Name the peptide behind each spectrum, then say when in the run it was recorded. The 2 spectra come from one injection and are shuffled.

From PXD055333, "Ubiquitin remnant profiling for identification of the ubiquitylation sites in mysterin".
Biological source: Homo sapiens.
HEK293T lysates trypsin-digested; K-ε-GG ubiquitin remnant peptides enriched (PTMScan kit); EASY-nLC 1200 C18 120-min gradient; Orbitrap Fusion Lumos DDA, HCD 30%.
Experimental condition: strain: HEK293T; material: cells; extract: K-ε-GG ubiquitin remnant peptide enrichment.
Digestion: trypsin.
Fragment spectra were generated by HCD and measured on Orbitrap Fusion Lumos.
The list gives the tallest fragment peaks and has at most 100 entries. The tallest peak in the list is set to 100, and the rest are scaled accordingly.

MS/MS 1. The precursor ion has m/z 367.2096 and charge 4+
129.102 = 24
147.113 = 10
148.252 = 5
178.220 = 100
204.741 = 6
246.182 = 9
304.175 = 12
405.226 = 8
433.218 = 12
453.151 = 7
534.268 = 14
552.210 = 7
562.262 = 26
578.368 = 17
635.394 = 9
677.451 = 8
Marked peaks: y1-H2O = 129.10, y1 = 147.11, y2 = 246.18, b2 = 304.18, a3 = 405.23, b3 = 433.22, a4 = 534.27, b4 = 562.26, y4 = 635.39
Top hit: RFEELGVK[GG]FVK
Est. probability: 99%
RT (min): 58.9

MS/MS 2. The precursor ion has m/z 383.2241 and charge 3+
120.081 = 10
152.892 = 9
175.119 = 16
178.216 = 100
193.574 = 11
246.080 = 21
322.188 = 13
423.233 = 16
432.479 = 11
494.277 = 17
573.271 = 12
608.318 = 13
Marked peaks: imm. F = 120.08, y1 = 175.12, y2 = 322.19, y3 = 423.23, y4 = 494.28, y5 = 608.32
Top hit: LK[GG]ALNATFR
Est. probability: 99%
RT (min): 49.7